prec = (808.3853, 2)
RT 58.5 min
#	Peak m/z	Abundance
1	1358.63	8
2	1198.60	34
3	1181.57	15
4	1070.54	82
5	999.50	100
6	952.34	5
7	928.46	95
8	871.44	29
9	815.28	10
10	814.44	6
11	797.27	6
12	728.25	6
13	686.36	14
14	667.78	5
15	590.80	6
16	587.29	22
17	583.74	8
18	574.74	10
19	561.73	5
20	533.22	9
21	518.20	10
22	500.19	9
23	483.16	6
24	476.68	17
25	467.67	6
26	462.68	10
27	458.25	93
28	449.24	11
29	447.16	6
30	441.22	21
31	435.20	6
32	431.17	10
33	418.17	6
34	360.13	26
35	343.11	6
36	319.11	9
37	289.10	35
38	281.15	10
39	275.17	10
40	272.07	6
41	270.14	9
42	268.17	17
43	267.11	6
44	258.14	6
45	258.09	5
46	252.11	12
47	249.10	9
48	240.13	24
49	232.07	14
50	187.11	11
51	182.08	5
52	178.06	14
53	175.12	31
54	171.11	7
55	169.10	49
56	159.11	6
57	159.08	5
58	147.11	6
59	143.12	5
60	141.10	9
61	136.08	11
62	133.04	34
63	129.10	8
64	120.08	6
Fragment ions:
y1+ 175.12
y3+ 458.25
y4+ 587.29
y5+ 686.36
y7+ 871.44
y8+ 928.46
y9+ 999.50
y10+ 1070.54
y11+ 1198.60
y12+ 1358.63
b2+ 187.11
b3+ 258.14
b4+ 418.17
y3-NH3+ 441.22
y11-NH3+ 1181.57
y11-H2O++ 590.80
b2-H2O+ 169.10
b3-H2O+ 240.13
a2+ 159.11
SA internal 159.08
AC(+57.02) internal 232.07
C(+57.02)Q internal 289.10
SAC(+57.02) internal 319.11
AC(+57.02)Q internal 360.13
AC(+57.02)QA internal 431.17
SAC(+57.02)Q internal 447.16
Imm-C(cam) 133.04
Peptide call: VSAC(+57.02)QAAGGQVEPWR (99%)
Modified residues: carbamidomethylation on C4; Chemical formula: C68H106N22O22S; Calculated mass: 1614.7573 Da; Error: -0.8 ppm; Bond coverage: 11 of 14; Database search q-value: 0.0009; Precursor neutral mass: 1614.756 Da; Order not shown by the fragments: V1-S2, G9-Q10, P13-W14

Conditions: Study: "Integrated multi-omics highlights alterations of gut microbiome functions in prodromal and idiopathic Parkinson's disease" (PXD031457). Multi-omics study (metagenomics, metatranscriptomics, metabolomics and metaproteomics) of fecal microbiomes from people with Parkinson's disease, people with idiopathic REM sleep behaviour disorder (a prodrome of Parkinson's disease) and healthy controls. These runs are label-free metaproteomics of stool samples, aimed at functional differences of the gut microbiome between the groups. The sample: organism: human gut metagenome; material: feces. The proteins were cleaved with trypsin. Run on Q Exactive HF.